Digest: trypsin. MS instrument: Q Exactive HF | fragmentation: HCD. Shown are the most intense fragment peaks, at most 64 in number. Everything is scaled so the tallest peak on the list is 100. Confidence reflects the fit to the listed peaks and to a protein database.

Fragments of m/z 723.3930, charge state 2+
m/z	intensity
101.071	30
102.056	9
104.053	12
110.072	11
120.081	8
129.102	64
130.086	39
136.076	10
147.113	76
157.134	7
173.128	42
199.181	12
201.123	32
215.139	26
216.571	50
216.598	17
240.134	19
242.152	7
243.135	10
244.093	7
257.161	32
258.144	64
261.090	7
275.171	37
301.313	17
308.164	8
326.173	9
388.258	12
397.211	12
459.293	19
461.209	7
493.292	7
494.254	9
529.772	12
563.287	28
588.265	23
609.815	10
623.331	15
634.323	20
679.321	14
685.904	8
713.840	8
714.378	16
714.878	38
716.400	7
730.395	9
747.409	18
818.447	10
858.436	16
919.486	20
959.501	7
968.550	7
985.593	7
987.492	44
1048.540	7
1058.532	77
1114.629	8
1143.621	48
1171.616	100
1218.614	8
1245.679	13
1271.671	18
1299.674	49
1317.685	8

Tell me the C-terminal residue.
Lysine [K].

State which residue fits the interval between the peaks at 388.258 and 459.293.
The gap comes to 71.035. The residue that fits is alanine (A), residue mass 71.037.

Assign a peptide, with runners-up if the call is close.
SLMELRGAEALQK (prob. 99%)

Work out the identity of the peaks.
101.071: immonium Q; 102.056: immonium E; 104.053: immonium M; 129.102: y1-H2O; 130.086: y1-NH3; 147.113: y1; 173.128: a2; 201.123: b2; 215.139: internal EL-CO; 242.152: internal LQ; 243.135: internal EL; 257.161: y2-H2O; 258.144: y2-NH3; 261.090: internal ME; 275.171: y2; 388.258: y3; 459.293: y4; 461.209: b4; 493.292: y9^2; 494.254: b9^2; 529.772: b10^2; 623.331: y11^2; 714.378: precursor-H2O^2; 714.878: precursor-NH3^2; 716.400: y7; 730.395: b6; 858.436: b8; 959.501: a9; 968.550: y9-NH3; 985.593: y9; 987.492: b9; 1058.532: b10; 1114.629: y10; 1143.621: a11; 1171.616: b11; 1245.679: y11; 1271.671: a12; 1299.674: b12

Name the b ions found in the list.
b2, b4, b6, b8, b9, b10, b11 and b12.

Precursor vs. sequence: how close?
The error is +0.4 ppm relative to the theoretical m/z of 723.3927.

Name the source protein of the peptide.
Calcium-transporting ATPase (Atp2b3, Q0VF55), residues 36 to 48.